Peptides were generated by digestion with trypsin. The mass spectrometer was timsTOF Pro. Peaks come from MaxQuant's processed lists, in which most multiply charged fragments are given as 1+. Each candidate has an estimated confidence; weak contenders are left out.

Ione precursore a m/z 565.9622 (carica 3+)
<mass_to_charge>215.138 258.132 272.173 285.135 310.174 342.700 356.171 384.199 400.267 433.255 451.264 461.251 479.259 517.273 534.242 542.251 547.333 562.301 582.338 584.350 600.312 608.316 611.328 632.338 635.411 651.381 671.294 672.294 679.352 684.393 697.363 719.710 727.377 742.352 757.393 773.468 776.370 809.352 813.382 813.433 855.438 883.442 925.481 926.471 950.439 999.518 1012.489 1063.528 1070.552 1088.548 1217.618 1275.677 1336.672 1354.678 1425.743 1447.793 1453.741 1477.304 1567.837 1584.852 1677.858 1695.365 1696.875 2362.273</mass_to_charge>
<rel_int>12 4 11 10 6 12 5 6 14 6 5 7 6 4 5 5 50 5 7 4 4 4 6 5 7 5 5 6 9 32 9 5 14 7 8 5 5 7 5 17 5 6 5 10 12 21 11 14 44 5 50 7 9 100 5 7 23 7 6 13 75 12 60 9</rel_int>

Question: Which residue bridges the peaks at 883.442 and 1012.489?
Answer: A residue mass of 129.043, that of glutamate (E), matches the observed gap of 129.047.

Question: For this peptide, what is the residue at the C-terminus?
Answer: That is arginine (R).

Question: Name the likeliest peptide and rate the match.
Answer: ELVHFAWEHFKPR 99%

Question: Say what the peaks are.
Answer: 272.173 -> y2 | 400.267 -> y3 | 547.333 -> y4 | 684.393 -> y5 | 342.700 -> y5++ | 813.433 -> y6 | 999.518 -> y7 | 1070.552 -> y8 | 1217.618 -> y9 | 1354.678 -> y10 | 1453.741 -> y11 | 727.377 -> y11++ | 479.259 -> b4 | 697.363 -> b6 | 883.442 -> b7 | 1012.489 -> b8 | 600.312 -> y9-H2O++ | 1336.672 -> y10-H2O | 461.251 -> b4-H2O | 608.316 -> b5-H2O | 679.352 -> b6-H2O | 215.138 -> a2 | 451.264 -> a4 | 285.135 -> int. HF | 356.171 -> int. HFA | 384.199 -> int. VHF | 542.251 -> int. HFAW

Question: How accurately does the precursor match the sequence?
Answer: Theory gives m/z 565.9633; the error is then -2.0 ppm.

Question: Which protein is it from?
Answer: Opioid growth factor receptor (Ogfr, Q99PG2), residues 259 to 271.